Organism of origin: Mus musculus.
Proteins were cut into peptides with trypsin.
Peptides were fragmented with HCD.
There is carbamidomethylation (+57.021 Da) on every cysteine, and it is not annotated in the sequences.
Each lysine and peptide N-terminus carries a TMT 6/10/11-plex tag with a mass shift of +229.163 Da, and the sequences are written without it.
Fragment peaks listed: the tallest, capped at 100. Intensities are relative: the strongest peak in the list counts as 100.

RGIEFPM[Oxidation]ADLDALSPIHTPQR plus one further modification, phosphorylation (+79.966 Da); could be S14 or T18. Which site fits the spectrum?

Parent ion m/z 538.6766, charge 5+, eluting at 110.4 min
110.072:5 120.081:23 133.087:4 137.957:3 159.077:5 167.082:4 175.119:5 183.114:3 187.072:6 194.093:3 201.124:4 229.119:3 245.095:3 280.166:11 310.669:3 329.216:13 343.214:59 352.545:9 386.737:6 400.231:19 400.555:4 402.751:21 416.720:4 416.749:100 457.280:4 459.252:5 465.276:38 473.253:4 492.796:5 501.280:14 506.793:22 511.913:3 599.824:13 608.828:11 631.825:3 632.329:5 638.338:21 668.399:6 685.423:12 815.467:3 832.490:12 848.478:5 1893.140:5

It sits on S14: RGIEFPM[Oxidation]ADLDALS[Phospho]PIHTPQR. When tested against y4 at 501.280, y5 at 638.338 and y7 at 848.478, the placement at S14 holds and the placement at T18 does not.

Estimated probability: 0.99
Fragment annotation:
- 110.072: imm H
- 120.081: imm F
- 159.077: internal AD-CO
- 175.119: y1
- 187.072: internal AD
- 201.124: internal DL-CO
- 229.119: internal DL
- 245.095: internal PM[Oxidation]
- 310.669: y5-H2O++
- 343.214: b4++
- 400.231: y3
- 416.749: b5++
- 459.252: y8-H3PO4++
- 465.276: b6++
- 501.280: y4
- 608.828: y11-H3PO4++
- 631.825: b9++
- 632.329: b9++ isotope
- 638.338: y5
- 668.399: b4-NH3
- 685.423: b4
- 815.467: b5-NH3
- 832.490: b5
- 848.478: y7